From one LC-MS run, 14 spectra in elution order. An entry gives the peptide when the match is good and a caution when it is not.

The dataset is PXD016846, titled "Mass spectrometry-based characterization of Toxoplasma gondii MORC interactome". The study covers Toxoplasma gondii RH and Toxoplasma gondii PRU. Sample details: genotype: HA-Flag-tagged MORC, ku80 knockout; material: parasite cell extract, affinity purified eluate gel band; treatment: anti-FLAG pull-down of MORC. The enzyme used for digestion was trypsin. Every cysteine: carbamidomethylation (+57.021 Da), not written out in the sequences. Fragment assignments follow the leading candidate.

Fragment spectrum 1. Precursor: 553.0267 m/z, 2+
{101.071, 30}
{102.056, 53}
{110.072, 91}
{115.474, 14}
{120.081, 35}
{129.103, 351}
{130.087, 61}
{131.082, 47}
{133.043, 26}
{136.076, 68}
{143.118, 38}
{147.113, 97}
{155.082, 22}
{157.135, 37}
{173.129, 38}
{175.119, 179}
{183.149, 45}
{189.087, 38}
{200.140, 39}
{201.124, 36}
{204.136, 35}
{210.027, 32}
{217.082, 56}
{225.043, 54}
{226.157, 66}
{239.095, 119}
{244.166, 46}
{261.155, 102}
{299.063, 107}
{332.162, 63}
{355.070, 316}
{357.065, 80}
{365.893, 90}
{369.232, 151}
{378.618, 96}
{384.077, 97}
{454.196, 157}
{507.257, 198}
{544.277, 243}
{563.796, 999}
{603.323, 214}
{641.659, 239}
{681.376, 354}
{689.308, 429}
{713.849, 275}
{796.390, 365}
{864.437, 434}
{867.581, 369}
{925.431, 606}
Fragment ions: no assignments
First choice: unassigned

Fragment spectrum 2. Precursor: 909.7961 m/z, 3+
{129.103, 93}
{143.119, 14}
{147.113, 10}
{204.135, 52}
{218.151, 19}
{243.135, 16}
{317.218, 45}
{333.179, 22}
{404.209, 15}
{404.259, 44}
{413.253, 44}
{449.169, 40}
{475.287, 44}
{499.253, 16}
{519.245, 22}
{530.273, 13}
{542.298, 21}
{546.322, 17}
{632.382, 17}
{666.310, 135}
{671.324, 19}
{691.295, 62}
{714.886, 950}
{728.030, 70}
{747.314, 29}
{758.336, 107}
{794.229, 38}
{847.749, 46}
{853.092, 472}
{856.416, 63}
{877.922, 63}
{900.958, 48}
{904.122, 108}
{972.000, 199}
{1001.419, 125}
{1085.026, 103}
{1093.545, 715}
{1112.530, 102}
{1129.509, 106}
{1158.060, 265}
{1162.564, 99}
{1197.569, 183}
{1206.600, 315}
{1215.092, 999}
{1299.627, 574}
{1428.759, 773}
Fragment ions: no assignments
First choice: not identified

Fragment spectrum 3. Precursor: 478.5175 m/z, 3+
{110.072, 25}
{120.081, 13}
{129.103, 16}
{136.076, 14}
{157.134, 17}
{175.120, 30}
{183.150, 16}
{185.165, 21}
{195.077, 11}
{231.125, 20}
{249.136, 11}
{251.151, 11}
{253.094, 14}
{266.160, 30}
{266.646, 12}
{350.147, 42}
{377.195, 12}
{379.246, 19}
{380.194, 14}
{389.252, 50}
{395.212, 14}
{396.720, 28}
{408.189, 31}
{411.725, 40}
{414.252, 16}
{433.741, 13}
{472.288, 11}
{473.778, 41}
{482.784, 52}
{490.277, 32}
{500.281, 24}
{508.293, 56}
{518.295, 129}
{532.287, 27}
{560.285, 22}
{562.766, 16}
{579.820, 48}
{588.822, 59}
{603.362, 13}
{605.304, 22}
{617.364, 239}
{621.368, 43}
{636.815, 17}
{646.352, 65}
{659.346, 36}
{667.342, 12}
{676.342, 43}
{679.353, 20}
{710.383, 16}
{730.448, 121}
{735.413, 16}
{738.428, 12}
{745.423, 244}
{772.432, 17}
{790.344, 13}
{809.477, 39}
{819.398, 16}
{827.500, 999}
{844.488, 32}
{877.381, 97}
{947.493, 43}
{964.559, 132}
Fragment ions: no assignments
First choice: not identified

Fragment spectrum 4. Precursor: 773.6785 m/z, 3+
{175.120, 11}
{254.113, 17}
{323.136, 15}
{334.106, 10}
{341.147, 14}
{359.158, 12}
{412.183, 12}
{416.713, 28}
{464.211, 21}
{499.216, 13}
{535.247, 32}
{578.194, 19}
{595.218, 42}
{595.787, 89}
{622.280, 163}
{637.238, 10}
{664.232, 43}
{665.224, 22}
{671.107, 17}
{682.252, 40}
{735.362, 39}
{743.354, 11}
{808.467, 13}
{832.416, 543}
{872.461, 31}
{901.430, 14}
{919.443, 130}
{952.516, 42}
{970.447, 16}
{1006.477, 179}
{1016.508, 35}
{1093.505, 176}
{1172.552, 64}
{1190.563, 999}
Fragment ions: no assignments
First choice: unknown

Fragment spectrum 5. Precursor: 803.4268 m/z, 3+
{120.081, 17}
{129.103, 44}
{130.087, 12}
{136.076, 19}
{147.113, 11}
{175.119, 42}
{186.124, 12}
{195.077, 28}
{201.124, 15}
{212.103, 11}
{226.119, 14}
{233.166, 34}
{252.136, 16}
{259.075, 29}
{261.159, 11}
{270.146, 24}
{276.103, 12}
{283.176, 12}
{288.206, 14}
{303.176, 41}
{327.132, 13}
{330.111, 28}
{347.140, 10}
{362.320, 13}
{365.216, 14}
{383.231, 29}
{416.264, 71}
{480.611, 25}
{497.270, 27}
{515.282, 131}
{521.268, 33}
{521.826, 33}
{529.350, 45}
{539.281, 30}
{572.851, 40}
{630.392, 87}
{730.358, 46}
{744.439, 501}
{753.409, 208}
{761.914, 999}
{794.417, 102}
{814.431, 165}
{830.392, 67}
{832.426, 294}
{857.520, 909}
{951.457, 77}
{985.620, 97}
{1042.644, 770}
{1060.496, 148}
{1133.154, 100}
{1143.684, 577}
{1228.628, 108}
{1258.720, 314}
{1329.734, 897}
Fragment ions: no assignments
First choice: no reliable match

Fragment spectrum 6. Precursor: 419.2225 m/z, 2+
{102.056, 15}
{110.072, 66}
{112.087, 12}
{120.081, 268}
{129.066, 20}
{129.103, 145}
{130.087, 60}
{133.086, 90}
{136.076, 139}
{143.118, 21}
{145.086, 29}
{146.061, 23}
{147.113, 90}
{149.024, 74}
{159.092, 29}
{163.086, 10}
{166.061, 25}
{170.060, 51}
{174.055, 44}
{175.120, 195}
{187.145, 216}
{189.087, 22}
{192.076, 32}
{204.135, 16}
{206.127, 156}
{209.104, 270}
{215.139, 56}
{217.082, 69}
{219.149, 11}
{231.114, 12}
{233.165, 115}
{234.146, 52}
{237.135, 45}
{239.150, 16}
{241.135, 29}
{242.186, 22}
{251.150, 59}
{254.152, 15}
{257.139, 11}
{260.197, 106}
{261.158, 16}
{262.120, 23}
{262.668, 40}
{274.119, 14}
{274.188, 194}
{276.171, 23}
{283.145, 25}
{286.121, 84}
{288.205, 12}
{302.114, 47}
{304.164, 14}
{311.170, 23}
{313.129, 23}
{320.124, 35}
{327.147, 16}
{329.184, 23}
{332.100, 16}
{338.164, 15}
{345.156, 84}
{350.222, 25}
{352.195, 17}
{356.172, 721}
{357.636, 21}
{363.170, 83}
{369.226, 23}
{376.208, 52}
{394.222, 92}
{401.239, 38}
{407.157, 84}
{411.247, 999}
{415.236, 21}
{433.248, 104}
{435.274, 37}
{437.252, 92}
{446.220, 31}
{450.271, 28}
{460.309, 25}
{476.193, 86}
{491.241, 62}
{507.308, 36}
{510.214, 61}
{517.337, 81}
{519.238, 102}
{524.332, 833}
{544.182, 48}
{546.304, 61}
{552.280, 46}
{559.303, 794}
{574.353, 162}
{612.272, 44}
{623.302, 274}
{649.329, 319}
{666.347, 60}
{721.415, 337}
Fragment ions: no assignments
First choice: no reliable match

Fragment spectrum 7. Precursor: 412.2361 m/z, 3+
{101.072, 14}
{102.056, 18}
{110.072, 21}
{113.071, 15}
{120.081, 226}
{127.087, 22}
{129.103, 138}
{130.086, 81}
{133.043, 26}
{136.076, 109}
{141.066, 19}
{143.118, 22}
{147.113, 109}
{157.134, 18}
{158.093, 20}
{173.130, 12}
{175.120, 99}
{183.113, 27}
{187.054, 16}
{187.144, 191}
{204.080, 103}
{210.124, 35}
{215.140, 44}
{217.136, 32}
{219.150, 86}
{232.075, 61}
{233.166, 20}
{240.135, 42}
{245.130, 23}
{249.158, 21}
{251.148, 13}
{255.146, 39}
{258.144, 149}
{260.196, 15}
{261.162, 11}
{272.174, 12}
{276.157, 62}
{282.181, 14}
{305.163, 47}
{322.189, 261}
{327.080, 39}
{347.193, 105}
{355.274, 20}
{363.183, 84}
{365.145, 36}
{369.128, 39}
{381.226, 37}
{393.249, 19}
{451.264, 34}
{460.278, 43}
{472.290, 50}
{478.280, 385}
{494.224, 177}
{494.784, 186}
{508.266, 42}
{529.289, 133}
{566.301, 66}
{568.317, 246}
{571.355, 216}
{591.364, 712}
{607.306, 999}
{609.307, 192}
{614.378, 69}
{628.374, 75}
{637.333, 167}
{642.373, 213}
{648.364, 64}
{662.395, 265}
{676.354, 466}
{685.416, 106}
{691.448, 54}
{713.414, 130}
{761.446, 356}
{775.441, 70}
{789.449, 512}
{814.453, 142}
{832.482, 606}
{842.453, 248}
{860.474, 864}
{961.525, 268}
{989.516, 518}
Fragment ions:
m/z 147.113: y1 +K
m/z 276.157: y2 +E
m/z 347.193: y3 +A
m/z 460.278: y4 +L
m/z 628.374: y6 +PA
m/z 775.441: y7 +F
m/z 494.784: y9 2+ +GR
m/z 568.317: y10 2+ +F
m/z 129.103: y1-H2O
m/z 130.086: y1-NH3
m/z 258.144: y2-H2O
m/z 219.150: a2
m/z 102.056: E immonium
m/z 120.081: F immonium
First choice: VFGRFPALAEK (strong)

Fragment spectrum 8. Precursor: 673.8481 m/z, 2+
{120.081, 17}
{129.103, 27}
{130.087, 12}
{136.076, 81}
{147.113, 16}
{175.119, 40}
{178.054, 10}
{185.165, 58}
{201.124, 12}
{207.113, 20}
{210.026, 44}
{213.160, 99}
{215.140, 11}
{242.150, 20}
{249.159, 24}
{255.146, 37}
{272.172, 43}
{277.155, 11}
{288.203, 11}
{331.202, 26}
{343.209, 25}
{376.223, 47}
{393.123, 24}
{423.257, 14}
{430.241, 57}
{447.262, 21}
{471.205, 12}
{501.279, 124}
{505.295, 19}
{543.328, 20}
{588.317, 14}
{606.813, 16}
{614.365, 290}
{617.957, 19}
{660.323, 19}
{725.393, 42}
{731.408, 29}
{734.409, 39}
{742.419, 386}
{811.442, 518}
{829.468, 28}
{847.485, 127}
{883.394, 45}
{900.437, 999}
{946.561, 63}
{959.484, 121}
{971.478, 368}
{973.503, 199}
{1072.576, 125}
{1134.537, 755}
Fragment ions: no assignments
First choice: unassigned

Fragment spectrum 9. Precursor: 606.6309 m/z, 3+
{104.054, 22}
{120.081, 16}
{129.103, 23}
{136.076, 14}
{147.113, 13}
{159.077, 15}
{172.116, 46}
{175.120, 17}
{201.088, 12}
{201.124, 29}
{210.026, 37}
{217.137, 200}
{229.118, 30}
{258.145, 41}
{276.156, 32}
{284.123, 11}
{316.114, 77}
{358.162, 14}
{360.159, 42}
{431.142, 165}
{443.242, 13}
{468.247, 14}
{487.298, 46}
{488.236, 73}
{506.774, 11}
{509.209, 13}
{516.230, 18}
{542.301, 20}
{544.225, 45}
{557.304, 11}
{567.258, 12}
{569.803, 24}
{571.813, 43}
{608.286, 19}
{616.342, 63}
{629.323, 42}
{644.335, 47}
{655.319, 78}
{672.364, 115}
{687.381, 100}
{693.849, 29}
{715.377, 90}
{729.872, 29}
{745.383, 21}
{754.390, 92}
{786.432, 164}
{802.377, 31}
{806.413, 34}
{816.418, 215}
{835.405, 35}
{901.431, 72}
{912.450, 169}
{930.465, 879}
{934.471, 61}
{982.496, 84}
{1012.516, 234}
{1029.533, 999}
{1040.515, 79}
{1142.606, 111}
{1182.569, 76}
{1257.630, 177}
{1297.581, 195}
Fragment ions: no assignments
First choice: unidentified
A peptide near this m/z would explain some peaks: VVGQDHAVQVVAEAIQR [z=3] - y1 175.120, y4 487.298, y5 616.342, y6 687.381, b8 806.413, b9 934.471

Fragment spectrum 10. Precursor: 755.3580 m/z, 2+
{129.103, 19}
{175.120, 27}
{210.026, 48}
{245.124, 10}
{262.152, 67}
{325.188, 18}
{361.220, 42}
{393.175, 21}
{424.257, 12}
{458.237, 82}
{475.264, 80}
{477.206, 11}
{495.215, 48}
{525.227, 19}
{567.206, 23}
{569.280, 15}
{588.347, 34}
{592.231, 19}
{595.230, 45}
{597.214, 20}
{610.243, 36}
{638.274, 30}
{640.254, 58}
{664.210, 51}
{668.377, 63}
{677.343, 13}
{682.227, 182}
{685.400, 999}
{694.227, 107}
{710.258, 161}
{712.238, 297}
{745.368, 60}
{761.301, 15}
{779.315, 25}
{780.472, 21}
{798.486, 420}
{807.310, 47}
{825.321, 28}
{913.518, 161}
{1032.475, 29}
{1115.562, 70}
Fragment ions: no assignments
First choice: none found

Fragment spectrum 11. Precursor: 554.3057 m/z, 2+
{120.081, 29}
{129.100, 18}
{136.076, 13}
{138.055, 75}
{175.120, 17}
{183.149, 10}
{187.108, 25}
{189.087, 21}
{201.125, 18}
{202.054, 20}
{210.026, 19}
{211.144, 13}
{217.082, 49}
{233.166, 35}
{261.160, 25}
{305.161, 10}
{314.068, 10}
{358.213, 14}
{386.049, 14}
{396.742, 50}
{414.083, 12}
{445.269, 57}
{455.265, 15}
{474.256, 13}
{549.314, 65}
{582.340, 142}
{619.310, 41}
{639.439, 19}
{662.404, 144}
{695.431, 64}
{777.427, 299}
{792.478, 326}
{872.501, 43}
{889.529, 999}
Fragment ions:
m/z 175.120: y1 +R
m/z 582.340: y4 +FIF
m/z 695.431: y5 +I
m/z 792.478: y6 +P
m/z 396.742: y6 2+
m/z 889.529: y7 +P
m/z 445.269: y7 2+
m/z 305.161: y2-NH3
m/z 872.501: y7-NH3
m/z 183.149: int. PI-CO
m/z 211.144: int. PI
m/z 233.166: int. IF-CO
m/z 261.160: int. IF
m/z 358.213: int. PIF
m/z 455.265: int. PPIF
m/z 120.081: F immonium
First choice: AM(+15.99)PPIFIFR (strong)

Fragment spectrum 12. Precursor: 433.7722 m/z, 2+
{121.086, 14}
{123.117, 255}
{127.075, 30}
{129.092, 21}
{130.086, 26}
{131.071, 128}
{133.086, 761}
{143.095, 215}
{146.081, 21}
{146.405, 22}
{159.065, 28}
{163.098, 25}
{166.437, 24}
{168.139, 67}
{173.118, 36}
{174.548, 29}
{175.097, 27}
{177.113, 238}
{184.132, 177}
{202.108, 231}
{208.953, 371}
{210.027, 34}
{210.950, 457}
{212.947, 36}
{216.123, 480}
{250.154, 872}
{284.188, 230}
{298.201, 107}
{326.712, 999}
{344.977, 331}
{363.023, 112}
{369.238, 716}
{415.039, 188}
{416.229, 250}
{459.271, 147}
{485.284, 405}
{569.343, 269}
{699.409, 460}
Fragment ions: no assignments
First choice: no peptide assigned

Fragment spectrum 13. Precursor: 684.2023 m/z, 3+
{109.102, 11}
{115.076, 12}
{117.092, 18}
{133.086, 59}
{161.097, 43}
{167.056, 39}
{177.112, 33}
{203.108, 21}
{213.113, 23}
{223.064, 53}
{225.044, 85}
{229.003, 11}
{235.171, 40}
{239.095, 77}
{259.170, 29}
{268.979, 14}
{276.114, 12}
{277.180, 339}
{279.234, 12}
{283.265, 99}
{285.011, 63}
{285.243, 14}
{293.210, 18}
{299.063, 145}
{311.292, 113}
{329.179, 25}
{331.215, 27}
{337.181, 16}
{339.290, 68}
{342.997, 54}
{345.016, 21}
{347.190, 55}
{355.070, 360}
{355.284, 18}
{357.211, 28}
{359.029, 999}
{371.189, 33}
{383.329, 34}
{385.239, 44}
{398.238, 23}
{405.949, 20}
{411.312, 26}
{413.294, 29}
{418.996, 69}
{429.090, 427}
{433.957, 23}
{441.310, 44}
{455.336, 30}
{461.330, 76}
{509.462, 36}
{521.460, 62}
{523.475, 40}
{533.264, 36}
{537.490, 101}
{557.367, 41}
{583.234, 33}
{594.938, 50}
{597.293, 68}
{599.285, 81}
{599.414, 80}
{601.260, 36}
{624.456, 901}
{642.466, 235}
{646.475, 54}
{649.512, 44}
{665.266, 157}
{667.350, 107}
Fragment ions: no assignments
First choice: unknown

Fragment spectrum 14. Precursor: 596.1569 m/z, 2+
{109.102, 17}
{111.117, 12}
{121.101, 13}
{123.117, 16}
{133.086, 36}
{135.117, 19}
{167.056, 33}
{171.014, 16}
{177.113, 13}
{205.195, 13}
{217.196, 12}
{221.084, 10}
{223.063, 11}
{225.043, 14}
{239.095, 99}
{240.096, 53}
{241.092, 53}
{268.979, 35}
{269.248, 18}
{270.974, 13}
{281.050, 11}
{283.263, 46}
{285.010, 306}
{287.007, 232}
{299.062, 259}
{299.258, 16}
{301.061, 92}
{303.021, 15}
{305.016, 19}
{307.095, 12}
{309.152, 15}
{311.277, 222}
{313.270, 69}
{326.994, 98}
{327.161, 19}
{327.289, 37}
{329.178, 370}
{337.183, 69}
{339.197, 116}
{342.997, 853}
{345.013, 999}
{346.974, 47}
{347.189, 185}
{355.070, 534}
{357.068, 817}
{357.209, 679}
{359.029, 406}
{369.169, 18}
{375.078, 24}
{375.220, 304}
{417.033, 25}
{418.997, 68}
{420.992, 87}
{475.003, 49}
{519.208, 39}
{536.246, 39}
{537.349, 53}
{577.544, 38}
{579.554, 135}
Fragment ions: no assignments
First choice: unassigned